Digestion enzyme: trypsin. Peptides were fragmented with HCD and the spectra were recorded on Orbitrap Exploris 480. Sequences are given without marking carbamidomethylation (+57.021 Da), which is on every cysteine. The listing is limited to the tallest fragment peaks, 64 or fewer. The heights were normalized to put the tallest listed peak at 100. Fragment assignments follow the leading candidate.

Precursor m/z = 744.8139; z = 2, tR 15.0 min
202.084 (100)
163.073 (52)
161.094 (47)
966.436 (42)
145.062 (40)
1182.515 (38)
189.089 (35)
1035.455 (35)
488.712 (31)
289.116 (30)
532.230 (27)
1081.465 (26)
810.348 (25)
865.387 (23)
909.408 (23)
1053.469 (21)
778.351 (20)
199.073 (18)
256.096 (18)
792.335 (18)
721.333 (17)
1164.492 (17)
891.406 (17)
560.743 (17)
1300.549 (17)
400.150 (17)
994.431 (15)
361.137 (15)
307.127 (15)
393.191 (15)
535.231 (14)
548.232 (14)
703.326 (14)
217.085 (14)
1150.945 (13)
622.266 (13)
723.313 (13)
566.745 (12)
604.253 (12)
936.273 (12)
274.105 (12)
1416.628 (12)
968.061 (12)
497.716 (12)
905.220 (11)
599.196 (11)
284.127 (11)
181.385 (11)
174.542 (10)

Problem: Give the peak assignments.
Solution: y2 +GS 163.073, y4 +SG 307.127, y15 1300.549, b2 +TS 189.089, b8 723.313, b9 +S 810.348, b10 +V 909.408, b11 +G 966.436, b12 +S 1053.469, b13 +E 1182.515, y2-H2O 145.062, y3-H2O 202.084, y4-H2O 289.116, b9-H2O 792.335, b10-H2O 891.406, b12-H2O 1035.455, b13-H2O 1164.492, a2 161.094, internal-SE-H2O 199.073, internal-SE 217.085, internal-GSE-H2O 256.096, internal-GSE 274.105, internal-PAD 284.127, internal-GSES 361.137, internal-PADHGG 535.231

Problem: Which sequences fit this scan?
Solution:
* TSPADHGGSVGSESGGS 0.99

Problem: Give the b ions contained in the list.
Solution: b2, b8, b9, b10, b11, b12 and b13.

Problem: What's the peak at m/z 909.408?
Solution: The identity of the m/z 909.408 peak is b10: the first 10 residues (TSPADHGGSV), charge 1+.